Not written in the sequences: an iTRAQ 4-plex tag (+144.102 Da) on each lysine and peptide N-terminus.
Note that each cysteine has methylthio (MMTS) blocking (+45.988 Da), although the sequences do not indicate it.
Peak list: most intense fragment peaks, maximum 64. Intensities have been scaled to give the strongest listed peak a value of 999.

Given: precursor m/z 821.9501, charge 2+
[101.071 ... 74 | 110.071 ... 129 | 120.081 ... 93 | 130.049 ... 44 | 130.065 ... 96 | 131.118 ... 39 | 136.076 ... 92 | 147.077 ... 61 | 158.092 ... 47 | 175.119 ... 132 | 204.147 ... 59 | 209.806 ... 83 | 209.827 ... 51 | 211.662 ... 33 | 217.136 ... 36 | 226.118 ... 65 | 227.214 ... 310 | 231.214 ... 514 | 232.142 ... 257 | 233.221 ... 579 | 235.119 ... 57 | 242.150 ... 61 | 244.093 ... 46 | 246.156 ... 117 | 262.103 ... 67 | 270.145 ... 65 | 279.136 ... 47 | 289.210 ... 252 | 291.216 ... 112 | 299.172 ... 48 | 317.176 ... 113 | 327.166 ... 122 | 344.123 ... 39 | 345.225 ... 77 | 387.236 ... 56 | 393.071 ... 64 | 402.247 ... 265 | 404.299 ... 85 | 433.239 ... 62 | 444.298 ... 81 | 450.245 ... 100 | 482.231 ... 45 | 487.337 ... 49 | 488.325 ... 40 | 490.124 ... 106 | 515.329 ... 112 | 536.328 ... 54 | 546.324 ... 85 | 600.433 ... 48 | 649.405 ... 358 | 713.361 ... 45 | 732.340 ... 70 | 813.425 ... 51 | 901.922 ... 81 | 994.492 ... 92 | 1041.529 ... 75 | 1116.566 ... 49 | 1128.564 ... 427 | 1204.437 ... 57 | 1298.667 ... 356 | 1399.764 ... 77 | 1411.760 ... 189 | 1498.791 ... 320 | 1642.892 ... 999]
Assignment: SIGISNYDIFLTR (0.99)
Modifications: only the fixed ones
Formula: C72[13C]3H119N18[15N]O22
Calculated monoisotopic mass: 1641.8848 Da
Error: +0.5 ppm
Explained intensity: 44%
Bonds covered: 8 of 12
Observed mass: 1641.886 Da
Annotated peaks: Imm-F = 120.081, Imm-Y = 136.076, y1-NH3 = 158.092, y1 = 175.119, a1 = 204.147, b1 = 232.142, b2 = 345.225, b3 = 402.247, a4 = 487.337, b4 = 515.329, y4 = 536.328, y5 = 649.405, prec-NH3++ = 813.425, b8 = 994.492, y8 = 1041.529, y9 = 1128.564, y11 = 1298.667, y12 = 1411.760, prec = 1642.892

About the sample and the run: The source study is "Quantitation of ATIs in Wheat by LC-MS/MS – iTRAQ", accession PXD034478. The study covers Triticum aestivum and Triticum turgidum subsp. durum. Protease used: trypsin. The data come from Q Exactive HF.